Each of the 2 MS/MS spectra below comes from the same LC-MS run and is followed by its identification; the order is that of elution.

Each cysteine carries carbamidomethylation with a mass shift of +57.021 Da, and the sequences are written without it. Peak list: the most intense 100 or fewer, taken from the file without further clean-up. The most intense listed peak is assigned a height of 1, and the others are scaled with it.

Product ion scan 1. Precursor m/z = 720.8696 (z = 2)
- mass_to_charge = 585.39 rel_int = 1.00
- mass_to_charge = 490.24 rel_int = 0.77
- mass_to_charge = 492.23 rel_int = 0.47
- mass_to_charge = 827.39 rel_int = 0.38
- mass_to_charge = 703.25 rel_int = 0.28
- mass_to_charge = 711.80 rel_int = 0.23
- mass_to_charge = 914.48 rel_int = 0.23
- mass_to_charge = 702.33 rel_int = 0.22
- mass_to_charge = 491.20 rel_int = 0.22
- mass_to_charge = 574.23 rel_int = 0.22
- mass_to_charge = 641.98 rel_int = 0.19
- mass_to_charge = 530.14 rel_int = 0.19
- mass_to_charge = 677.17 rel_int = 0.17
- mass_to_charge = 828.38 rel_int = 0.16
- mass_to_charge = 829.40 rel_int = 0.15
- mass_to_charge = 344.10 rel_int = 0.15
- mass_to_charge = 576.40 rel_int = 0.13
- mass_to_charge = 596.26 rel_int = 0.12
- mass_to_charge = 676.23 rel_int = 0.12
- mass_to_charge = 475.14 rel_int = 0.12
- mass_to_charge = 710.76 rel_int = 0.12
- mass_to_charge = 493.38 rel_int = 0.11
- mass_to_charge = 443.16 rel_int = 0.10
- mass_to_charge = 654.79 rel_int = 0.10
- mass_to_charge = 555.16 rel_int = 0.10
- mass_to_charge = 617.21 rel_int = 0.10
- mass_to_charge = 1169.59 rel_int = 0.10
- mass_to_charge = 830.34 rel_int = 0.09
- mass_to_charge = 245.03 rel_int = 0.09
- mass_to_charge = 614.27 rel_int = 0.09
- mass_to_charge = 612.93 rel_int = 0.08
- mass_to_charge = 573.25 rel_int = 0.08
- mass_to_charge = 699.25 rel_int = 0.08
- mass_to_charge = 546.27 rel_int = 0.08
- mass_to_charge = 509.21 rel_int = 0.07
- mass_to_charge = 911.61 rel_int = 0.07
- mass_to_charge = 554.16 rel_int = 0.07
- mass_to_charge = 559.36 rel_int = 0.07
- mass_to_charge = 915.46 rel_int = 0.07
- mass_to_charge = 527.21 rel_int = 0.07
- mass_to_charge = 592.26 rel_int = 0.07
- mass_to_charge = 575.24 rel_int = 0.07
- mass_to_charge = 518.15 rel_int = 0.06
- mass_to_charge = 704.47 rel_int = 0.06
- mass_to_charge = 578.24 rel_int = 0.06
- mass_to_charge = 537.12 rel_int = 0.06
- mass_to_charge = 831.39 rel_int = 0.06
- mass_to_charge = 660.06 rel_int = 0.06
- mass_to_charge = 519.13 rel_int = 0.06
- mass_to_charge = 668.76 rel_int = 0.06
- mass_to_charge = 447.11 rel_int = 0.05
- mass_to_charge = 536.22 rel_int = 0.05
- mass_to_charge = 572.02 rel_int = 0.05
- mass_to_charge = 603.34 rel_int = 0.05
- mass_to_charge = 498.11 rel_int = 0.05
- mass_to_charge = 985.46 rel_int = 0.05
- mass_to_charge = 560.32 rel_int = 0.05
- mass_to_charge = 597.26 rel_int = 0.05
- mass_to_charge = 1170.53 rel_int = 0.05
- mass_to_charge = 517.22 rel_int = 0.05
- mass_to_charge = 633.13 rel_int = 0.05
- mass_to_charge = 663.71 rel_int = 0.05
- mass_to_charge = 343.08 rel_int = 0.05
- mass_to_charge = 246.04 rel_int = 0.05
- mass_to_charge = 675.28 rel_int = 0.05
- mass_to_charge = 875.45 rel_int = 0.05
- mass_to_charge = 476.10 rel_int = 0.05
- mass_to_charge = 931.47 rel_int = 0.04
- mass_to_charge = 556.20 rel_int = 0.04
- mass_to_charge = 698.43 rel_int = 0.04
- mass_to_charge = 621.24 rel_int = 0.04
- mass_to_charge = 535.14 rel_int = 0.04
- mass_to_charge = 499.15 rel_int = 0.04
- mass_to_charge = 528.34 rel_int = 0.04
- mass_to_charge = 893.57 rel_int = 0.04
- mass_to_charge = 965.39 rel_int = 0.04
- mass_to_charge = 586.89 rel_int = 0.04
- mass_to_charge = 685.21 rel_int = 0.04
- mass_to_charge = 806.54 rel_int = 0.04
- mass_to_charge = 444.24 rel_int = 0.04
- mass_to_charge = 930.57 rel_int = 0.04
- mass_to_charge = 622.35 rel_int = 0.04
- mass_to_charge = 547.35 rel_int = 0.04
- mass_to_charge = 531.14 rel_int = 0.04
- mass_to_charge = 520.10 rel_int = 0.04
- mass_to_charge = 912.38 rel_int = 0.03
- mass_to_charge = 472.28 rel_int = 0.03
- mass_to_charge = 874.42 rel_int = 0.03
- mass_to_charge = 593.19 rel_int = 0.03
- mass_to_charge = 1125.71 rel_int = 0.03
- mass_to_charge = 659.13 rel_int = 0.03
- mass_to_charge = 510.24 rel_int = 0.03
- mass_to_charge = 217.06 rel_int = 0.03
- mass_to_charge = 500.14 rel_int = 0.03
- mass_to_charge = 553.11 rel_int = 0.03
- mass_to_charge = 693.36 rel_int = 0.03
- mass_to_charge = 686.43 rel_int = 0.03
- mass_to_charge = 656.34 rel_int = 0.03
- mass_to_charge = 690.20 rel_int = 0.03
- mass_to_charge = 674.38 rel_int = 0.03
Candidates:
1. GTLPSASPLSPEER (prob. 99%)
Mass error: -0.7 ppm | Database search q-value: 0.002
Peak identities:
530.14 y4
617.21 y5
827.39 y7
914.48 y8
985.46 y9
1169.59 y11
585.39 y11++
641.98 y12++
527.21 b6
614.27 b7
911.61 b10
576.40 y11-H2O++
509.21 b6-H2O
596.26 b7-H2O
693.36 b8-H2O
711.80 parent-H2O++
510.24 b6-H2O M+1
531.14 y4 M+1
597.26 b7-H2O M+1
828.38 y7 M+1
915.46 y8 M+1
1170.53 y11 M+1

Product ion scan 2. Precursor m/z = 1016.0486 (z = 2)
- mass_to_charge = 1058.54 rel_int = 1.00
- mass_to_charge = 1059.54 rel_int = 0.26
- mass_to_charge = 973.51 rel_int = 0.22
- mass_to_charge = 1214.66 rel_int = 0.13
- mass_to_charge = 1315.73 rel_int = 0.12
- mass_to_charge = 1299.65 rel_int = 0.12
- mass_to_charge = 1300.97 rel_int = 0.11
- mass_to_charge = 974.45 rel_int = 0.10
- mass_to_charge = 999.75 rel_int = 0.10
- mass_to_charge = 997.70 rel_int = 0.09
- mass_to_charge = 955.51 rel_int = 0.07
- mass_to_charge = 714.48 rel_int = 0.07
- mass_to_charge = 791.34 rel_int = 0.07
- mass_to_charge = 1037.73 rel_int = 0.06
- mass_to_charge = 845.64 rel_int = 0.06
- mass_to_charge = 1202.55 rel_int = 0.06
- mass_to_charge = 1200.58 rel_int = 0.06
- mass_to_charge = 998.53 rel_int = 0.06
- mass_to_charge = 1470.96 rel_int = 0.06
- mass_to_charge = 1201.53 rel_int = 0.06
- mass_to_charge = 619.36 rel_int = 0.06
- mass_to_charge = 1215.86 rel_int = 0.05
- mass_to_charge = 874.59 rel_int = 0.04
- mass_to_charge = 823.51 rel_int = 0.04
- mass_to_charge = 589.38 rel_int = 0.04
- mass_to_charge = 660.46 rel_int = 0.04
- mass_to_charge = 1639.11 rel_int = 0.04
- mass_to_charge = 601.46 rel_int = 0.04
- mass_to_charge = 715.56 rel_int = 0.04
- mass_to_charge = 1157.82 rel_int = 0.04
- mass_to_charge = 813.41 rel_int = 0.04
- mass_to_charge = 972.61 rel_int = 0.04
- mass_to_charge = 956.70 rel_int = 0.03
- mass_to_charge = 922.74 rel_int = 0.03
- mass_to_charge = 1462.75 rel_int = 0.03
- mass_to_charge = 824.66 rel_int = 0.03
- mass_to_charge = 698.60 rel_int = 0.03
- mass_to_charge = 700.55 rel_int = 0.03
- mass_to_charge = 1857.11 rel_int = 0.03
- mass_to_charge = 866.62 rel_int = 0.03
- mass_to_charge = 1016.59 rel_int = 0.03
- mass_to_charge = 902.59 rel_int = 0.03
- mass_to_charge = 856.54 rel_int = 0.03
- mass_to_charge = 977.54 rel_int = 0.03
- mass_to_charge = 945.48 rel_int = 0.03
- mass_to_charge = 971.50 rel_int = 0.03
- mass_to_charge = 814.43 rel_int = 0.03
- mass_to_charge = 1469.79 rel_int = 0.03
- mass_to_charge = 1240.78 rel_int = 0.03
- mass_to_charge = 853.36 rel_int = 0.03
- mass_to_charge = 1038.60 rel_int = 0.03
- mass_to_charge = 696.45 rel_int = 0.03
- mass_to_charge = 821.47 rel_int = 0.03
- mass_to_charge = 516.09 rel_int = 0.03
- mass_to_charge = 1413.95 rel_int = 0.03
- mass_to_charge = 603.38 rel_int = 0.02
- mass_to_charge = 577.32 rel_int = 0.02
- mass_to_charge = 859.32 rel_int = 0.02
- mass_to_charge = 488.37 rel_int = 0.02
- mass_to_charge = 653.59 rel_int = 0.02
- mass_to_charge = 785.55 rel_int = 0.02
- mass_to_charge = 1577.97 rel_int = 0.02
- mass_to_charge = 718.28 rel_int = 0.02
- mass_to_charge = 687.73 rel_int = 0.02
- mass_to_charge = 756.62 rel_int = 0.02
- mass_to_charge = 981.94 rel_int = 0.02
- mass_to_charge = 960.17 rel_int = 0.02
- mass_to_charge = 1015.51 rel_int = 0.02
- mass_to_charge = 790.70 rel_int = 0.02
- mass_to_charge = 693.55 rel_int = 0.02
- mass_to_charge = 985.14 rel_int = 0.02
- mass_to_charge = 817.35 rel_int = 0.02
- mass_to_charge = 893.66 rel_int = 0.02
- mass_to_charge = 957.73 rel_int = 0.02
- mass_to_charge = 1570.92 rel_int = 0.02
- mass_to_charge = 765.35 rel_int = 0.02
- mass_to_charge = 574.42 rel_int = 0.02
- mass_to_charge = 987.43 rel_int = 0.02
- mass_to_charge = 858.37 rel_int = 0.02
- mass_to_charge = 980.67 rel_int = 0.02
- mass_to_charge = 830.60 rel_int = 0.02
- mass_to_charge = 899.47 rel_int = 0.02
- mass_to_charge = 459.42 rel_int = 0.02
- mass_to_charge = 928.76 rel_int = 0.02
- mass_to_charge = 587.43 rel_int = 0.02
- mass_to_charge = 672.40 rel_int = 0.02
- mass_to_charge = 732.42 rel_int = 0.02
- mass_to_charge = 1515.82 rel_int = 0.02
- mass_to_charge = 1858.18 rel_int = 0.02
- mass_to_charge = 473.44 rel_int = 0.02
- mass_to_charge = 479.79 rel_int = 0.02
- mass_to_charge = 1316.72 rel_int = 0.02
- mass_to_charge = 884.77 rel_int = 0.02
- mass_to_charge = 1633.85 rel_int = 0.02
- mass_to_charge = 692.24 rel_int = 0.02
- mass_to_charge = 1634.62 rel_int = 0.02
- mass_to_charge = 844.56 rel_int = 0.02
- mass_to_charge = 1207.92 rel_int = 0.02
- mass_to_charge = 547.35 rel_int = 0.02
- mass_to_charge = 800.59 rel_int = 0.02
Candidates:
1. VILQDFTGVPAVVDLASMR (prob. 99%)
Mass error: -2.2 ppm | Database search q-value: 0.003
Peak identities:
577.32 y5
791.34 y7
1058.54 y10
1214.66 y12
1315.73 y13
1462.75 y14
817.35 b7
874.59 b8
973.51 b9
1240.78 b12
1857.11 b18
856.54 b8-H2O
955.51 b9-H2O
956.70 b9-H2O M+1
974.45 b9 M+1
1059.54 y10 M+1
1316.72 y13 M+1
1858.18 b18 M+1

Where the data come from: This one is from Thermaerobacillus caldiproteolyticus. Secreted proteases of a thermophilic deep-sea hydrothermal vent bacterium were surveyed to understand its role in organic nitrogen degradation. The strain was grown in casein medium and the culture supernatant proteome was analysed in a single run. Culture supernatant after 12 h at 55°C in casein medium; proteins precipitated with TCA/acetone, denatured in guanidine-HCl, reduced, alkylated, trypsin digested, ZipTip C18 desalted; LC-MS/MS on LTQ Orbitrap Elite. The sample: strain: 1A02591; material: culture supernatant (secretome); medium: casein medium (0.3% casein, 0.2% yeast extract, artificial seawater, pH 7.5); time: 12 h growth at 55°C; extract: TCA/acetone precipitated proteins, trypsin digest; genome: JAEILW000000000. Digestion of the proteins employed trypsin. Which instrument and fragmentation? LTQ Orbitrap Elite and CID. The fragment scans are low resolution (about ±0.5 m/z).